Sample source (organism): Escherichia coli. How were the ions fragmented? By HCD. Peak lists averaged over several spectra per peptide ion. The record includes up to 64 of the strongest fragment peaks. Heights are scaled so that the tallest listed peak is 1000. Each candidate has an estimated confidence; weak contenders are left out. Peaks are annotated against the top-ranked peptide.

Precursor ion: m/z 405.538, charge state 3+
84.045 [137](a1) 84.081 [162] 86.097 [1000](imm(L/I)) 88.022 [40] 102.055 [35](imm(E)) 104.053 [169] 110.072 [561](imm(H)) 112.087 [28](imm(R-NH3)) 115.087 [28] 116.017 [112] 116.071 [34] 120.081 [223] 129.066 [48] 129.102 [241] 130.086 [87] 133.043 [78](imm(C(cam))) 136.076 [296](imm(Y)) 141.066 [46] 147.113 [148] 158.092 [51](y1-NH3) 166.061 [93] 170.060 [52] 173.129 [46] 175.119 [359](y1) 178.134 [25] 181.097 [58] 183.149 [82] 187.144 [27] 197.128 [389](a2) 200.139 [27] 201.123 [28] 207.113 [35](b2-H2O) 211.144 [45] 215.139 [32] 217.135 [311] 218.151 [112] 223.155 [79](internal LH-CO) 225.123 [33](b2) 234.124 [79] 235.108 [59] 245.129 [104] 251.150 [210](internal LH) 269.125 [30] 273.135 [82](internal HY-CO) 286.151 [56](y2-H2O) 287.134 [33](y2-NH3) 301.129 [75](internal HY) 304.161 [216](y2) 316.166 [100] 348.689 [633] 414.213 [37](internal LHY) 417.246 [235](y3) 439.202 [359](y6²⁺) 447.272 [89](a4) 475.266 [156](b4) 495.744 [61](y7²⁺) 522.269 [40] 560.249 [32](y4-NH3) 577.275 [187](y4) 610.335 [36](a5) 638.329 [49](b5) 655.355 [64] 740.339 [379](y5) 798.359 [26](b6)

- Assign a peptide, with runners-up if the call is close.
  E[Glu->pyro-Glu]LLHYC[Carbamidomethyl]LER
Assignment confidence: near certain